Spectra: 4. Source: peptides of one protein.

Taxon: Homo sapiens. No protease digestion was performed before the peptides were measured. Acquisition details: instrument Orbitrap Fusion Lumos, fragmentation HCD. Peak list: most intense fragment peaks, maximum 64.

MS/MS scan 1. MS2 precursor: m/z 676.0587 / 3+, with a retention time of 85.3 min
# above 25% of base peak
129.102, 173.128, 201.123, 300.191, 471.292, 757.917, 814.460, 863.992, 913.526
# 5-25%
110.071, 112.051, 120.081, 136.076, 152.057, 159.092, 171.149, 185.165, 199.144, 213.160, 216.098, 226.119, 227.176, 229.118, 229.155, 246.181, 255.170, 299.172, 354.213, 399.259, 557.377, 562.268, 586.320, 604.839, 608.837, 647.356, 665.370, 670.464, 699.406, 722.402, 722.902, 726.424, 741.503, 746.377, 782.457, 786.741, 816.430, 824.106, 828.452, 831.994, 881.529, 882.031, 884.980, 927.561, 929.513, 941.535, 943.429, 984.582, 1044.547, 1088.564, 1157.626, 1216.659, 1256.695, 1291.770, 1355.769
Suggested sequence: SLVVLANIKM[Oxidation]LEIDPQKV
Est. probability: 99%
Peak annotations: 173.128 -> a2; 201.123 -> b2; 471.292 -> y4; 913.526 -> y16²⁺; 863.992 -> y15²⁺; 300.191 -> b3; 814.460 -> y14²⁺; 757.917 -> y13²⁺; 831.994 -> y15-CH4SO²⁺; 226.119 -> internal PQ; 246.181 -> y2; 354.213 -> internal PQK; 1216.659 -> y10; 882.031 -> y16-CH4SO²⁺+i; 185.165 -> internal LV-CO; 586.320 -> y5; 399.259 -> b4; 171.149 -> internal VV-CO; 1088.564 -> y9; 782.457 -> y14-CH4SO²⁺; 881.529 -> y16-CH4SO²⁺; 699.406 -> y6; 828.452 -> y7; 722.902 -> y12²⁺+i; 199.144 -> internal VV; 299.172 -> internal LAN; 213.160 -> internal LV; 229.118 -> internal ID; 608.837 -> y10²⁺; 665.370 -> y11²⁺; 722.402 -> y12²⁺; 229.155 -> y2-NH3; 941.535 -> y8

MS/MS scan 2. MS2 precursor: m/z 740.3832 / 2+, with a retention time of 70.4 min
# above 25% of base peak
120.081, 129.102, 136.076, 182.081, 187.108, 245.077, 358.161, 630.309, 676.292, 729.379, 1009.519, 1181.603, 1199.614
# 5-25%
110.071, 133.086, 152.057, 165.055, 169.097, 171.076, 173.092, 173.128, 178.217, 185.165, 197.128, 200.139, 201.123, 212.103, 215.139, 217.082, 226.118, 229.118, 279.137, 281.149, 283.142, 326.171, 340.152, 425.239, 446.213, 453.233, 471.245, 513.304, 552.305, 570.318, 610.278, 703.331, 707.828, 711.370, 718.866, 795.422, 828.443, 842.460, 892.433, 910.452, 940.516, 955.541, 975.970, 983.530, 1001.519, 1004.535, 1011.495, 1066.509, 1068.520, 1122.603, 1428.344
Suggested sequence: EDLIVKDGLTDVY
Est. probability: 99%
Peak annotations: 1199.614 -> b11; 245.077 -> b2; 136.076 -> immonium Y; 358.161 -> b3; 1009.519 -> y9; 182.081 -> y1; 1181.603 -> b11-H2O; 471.245 -> b4; 453.233 -> b4-H2O; 1122.603 -> y10; 281.149 -> y2; 217.082 -> a2; 910.452 -> y8; 552.305 -> b5-H2O; 892.433 -> y8-H2O; 340.152 -> b3-H2O; 570.318 -> b5; 795.422 -> b7-H2O

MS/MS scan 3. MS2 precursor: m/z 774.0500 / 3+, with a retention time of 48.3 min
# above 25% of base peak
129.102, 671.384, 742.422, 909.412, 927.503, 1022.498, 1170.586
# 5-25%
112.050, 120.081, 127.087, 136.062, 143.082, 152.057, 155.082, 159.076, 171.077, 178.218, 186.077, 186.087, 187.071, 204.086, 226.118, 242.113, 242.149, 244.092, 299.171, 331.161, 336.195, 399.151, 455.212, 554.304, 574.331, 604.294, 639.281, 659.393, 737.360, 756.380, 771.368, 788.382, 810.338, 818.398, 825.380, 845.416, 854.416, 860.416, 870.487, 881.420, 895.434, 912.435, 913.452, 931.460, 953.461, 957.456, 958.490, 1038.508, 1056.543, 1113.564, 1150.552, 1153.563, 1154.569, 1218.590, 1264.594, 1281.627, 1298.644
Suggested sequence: KEAYM[Oxidation]GNVLQGGEGQAPTRQAV
Est. probability: 99%
Peak annotations: 671.384 -> y6; 742.422 -> y7; 909.412 -> b8; 1170.586 -> y12; 927.503 -> y9; 1022.498 -> b9; 1150.552 -> b10; 1298.644 -> y13; 1113.564 -> y11; 455.212 -> b8²⁺; 870.487 -> y8; 336.195 -> y6²⁺; 810.338 -> b7; 825.380 -> b16²⁺; 1056.543 -> y10; 554.304 -> internal PTRQA; 881.420 -> a8; 187.071 -> internal GE; 1281.627 -> y13-NH3; 186.087 -> internal QG; 845.416 -> b8-CH4SO; 639.281 -> b5; 574.331 -> y5; 242.149 -> internal LQ; 1264.594 -> b12; 1154.569 -> y12-NH3+i; 244.092 -> internal GGE; 299.171 -> y3-H2O; 159.076 -> internal GE-CO; 604.294 -> b11²⁺; 1153.563 -> y12-NH3

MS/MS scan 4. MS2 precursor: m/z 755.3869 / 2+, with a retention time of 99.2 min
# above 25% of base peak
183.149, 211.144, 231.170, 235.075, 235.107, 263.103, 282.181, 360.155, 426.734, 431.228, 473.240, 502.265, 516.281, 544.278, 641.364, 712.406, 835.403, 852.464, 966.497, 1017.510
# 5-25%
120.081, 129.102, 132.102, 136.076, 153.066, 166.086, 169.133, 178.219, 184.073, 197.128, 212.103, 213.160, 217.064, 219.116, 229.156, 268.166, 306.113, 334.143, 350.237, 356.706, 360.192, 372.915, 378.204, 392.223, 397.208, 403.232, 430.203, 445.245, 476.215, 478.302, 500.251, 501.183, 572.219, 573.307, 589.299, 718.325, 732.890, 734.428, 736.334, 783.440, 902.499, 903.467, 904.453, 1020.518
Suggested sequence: DFPIAPVYAASM[Oxidation]VL
Est. probability: 99%
Peak annotations: 235.107 -> a2; 282.181 -> internal PIA; 360.155 -> b3; 502.265 -> internal PVYAA; 544.278 -> b5; 263.103 -> b2; 431.228 -> internal APVY; 231.170 -> y2; 966.497 -> y9; 473.240 -> b4; 516.281 -> a5; 641.364 -> internal PIAPVY; 334.143 -> internal SM[Oxidation]V; 360.192 -> y3-H2O; 120.081 -> immonium F; 478.302 -> internal PIAPV; 445.245 -> a4; 306.113 -> internal ASM[Oxidation]; 136.076 -> immonium Y; 589.299 -> y6-H2O; 378.204 -> y3; 902.499 -> y9-CH4SO; 132.102 -> y1; 903.467 -> b8; 268.166 -> internal APV; 213.160 -> y2-H2O

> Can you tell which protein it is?
Acetyl-CoA acetyltransferase, mitochondrial (ACAT1, P24752).

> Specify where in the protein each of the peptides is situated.
KEAYMGNVLQGGEGQAPTRQAV (87-108), EDLIVKDGLTDVY (176-188), DFPIAPVYAASMVL (324-337), SLVVLANIKMLEIDPQKV (357-374).

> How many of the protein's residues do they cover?
covered=67; length=427 residues; coverage=16%